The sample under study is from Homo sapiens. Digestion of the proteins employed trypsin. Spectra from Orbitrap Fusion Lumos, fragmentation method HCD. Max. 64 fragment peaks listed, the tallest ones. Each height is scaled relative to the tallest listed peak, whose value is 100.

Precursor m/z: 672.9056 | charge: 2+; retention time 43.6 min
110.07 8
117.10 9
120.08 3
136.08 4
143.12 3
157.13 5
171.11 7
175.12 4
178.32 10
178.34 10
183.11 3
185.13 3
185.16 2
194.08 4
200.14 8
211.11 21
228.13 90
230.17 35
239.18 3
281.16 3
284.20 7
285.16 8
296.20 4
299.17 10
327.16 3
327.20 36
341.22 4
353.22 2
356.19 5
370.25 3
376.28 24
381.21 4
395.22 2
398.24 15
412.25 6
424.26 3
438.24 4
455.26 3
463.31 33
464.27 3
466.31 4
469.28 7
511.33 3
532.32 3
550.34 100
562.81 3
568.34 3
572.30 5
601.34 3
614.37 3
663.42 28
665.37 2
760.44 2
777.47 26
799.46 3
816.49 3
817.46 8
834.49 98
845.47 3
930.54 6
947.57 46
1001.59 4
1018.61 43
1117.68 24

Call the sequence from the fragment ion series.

In neutral form, the 2+ precursor at m/z 672.9056 has a mass of 1343.797 Da.

The y series goes from the C-terminus, and its starting value is water plus a proton (19.018):
y1 376.28: +357.26 = K(+229.16)
y2 463.31: +87.03 = S
y3 550.34: +87.03 = S
y4 663.42: +113.08 = L/I
y5 777.47: +114.05 = N
y6 834.49: +57.02 = G
y7 947.57: +113.08 = L/I
y8 1018.61: +71.04 = A
y9 1117.68: +99.07 = V
MH+ exceeds the last y ion by 227.12, corresponding to perhaps A + R, or L/I + N, or Q + V (order unknown)

b series (read from the N-terminus; start 1.007, a proton):
b2 228.13: +227.12 = perhaps A + R, or L/I + N, or Q + V (order unknown)
b3 327.20: +99.07 = V
b4 398.24: +71.04 = A
b5 511.33: +113.09 = L/I
b6 568.34: +57.01 = G

From these steps alone: (227.12 Da)VALGNLSSK(tmt). Leu and Ile weigh the same, so both are written L.

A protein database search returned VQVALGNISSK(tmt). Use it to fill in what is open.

227.12 Da is VQ, whose residues add up to 227.127.
Its calculated mass is 1343.798 Da, and the precursor gives 1343.797.

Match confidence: 99%
Assigned peaks: int VA-CO = 143.12; int AL-CO = 157.13; int VA = 171.11; int AL = 185.13; a2 = 200.14; b2-NH3 = 211.11; b2 = 228.13; cleaved tag = 230.17; int VAL = 284.20; int LGN = 285.16; int QVA = 299.17; b3 = 327.20; int VALG = 341.22; int ALGN = 356.19; a4 = 370.25; y1 = 376.28; b4-NH3 = 381.21; b4 = 398.24; int QVAL = 412.25; y2 = 463.31; b5 = 511.33; y3 = 550.34; b6 = 568.34; y10-H2O++ = 614.37; y4 = 663.42; b7-NH3 = 665.37; y5-NH3 = 760.44; y5 = 777.47; y6-NH3 = 817.46; y6 = 834.49; y7 = 947.57; y8-NH3 = 1001.59; y8 = 1018.61; y9 = 1117.68